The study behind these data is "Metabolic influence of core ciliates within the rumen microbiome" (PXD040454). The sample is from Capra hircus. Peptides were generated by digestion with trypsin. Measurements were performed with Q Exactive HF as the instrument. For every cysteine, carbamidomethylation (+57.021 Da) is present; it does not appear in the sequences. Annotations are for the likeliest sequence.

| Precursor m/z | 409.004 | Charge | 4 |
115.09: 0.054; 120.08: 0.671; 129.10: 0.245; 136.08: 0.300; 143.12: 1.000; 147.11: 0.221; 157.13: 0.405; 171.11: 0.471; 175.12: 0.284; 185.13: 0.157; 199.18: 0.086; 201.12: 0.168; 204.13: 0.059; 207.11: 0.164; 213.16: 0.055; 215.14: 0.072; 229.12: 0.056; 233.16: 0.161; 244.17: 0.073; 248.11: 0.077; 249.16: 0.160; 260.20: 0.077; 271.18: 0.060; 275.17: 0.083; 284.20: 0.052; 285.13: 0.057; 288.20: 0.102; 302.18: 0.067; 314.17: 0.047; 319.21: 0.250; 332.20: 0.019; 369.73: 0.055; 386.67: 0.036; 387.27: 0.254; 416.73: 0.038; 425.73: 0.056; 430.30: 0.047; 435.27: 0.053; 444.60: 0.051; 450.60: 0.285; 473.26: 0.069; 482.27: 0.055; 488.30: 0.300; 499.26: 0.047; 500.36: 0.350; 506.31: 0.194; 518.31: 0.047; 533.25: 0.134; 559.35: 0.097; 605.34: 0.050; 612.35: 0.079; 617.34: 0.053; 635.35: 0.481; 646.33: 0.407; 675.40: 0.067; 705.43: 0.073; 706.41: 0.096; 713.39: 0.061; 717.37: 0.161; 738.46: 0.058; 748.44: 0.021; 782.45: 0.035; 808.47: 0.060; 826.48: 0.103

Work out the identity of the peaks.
{"a2": 143.12, "b2": 171.11, "y1": 175.12, "y2-NH3": 271.18, "b3": 284.20, "y2": 288.20, "y5^2": 319.21, "y6^2": 369.73, "y3": 387.27, "y12^3": 450.60, "y13^3": 488.30, "y4": 500.36, "y12^2": 675.40, "y6": 738.46, "b8": 782.45}

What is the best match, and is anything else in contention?
  GLLGSRPTITHIVLR (prob. 99%)

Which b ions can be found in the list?
b2, b3 and b8.

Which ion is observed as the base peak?
Ion a2 is the peak at m/z 143.12: the first 2 residues (GL), charge 1+, minus CO.

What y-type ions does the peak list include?
y1, y2, y3, y4, y5, y6, y12 and y13.

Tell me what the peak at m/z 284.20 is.
m/z: 284.20 | Ion: b3 | Description: the first 3 residues (GLL), charge 1+